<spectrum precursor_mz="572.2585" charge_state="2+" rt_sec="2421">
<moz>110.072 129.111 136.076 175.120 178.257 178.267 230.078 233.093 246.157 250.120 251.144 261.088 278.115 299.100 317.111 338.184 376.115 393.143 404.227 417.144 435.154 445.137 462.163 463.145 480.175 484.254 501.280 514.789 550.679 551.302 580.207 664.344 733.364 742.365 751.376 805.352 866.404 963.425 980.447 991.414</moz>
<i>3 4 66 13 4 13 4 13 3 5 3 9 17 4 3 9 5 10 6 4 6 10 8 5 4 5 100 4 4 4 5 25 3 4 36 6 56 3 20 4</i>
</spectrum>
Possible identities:
1. YNDSYPGTAR (prob. 99%)
Elemental formula: C49H70N14O18
Calculated monoisotopic mass: 1142.4993 Da
Intensity explained: 81%
Cleavages seen: 8 of 9
From protein: Hypothetical conserved protein (RHE_CH01995, Q2K8Q6)
Protein positions: 81-90
Species: Rhizobium etli
Observed mass: 1142.502 Da
Peaks accounted for:
m/z 136.076: immonium Y
m/z 175.120: y1+
m/z 230.078: int. ND
m/z 246.157: y2+
m/z 250.120: a2+
m/z 251.144: y5++
m/z 261.088: b2-NH3+
m/z 278.115: b2+
m/z 299.100: int. NDS-H2O
m/z 317.111: int. NDS
m/z 376.115: b3-NH3+
m/z 393.143: b3+
m/z 404.227: y4+
m/z 462.163: b4-H2O+
m/z 463.145: b4-NH3+
m/z 480.175: b4+
m/z 484.254: y5-NH3+
m/z 501.280: y5+
m/z 664.344: y6+
m/z 733.364: y7-H2O+
m/z 751.376: y7+
m/z 866.404: y8+
m/z 963.425: y9-NH3+
m/z 980.447: y9+

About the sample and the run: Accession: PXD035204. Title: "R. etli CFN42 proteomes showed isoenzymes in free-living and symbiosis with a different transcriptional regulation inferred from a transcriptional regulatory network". The biological material was derived from Rhizobium etli CFN 42. Sample details: strain: CFN42; material: bacteroids from root nodules; setting: symbiosis with Phaseolus vulgaris; time: 18 days post-inoculation. Proteins were digested with trypsin. For these measurements the instrument was LTQ and fragmentation was done by HCD.